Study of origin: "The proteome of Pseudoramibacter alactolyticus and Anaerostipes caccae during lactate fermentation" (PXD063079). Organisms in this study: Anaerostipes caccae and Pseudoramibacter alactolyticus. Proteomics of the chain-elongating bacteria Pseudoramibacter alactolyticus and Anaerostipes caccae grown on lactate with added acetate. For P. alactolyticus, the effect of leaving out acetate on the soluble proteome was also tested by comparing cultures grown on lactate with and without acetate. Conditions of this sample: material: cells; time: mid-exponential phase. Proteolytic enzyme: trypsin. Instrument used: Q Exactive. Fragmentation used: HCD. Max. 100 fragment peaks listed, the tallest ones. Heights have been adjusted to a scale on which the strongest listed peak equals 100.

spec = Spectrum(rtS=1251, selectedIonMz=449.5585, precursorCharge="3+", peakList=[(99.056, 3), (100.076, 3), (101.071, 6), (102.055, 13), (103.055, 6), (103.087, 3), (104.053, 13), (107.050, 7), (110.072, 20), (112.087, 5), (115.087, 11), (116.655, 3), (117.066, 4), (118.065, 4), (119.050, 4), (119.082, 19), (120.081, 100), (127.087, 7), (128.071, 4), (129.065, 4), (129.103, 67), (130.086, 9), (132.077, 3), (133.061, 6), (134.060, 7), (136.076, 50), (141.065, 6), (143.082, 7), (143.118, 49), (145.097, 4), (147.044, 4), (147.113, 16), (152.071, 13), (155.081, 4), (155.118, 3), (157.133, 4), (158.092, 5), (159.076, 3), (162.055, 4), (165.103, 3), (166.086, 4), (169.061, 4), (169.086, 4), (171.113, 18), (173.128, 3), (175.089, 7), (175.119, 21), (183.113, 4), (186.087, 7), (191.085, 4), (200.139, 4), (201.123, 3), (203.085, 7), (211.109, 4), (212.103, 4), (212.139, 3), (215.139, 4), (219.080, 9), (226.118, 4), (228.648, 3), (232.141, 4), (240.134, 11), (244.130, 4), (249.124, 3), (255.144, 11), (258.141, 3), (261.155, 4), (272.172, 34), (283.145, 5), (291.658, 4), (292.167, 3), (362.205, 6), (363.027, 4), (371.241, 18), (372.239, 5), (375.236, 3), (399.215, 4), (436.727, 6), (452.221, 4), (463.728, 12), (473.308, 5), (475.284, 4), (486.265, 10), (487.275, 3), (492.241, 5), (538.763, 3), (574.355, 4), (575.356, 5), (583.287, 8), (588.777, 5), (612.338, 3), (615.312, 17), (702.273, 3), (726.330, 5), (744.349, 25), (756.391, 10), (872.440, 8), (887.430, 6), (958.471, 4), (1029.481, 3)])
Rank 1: AVM[+15.9949]AAMGSHLTNK
Confidence: 80%
Other candidates: AVMAAM[+15.9949]GSHLTNK (confidence 15%)
Localization is not certain.
Organism: Anaerostipes caccae; Precursor neutral mass: 1345.654 Da
Ions assigned, taking the likeliest candidate: 147.11 y1, 261.16 y2, 362.21 y3, 475.28 y4, 612.34 y5, 756.39 y7, 887.43 y8, 958.47 y9, 588.78 y11(2+), 171.11 b2, 129.10 y1-18, 130.09 y1-17, 244.13 y2-17, 143.12 a2, 104.05 immonium M, 110.07 immonium H